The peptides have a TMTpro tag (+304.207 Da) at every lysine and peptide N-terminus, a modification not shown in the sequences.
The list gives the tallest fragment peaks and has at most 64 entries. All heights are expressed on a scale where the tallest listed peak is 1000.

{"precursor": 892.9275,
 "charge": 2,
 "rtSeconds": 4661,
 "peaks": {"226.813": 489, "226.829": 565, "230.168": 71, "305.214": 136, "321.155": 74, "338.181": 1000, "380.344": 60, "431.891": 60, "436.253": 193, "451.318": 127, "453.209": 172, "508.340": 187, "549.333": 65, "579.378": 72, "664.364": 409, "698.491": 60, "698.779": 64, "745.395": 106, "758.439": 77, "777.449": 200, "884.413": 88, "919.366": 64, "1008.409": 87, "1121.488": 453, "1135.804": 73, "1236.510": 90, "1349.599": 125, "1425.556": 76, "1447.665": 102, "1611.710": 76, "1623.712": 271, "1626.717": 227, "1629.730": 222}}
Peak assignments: tag ion 305.214 | y2-NH3 321.155 | y2 338.181 | b1 436.253 | y3 453.209 | b2 549.333 | b3 664.364 | b4 777.449 | p-NH3(2+) 884.413 | y7 1008.409 | y8 1121.488 | y9 1236.510 | y10 1349.599 | b9 1447.665
Best match: MLDIYNYDDYR
Posterior probability: 0.99
Theoretical neutral mass: 1783.8412 Da | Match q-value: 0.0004 | Source protein: DUF4423 domain-containing protein (Bd1537, Q6MMT6)

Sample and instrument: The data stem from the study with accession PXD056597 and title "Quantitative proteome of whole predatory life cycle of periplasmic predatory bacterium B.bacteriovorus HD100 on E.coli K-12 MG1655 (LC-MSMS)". The sample under study is from Bdellovibrio bacteriovorus HD100. Sample details: strain: HD100 and K-12 MG1655; material: cell pellet; genotype: wild type; medium: Ca/HEPES buffer. Digested with trypsin. These spectra were measured on Orbitrap Fusion Lumos.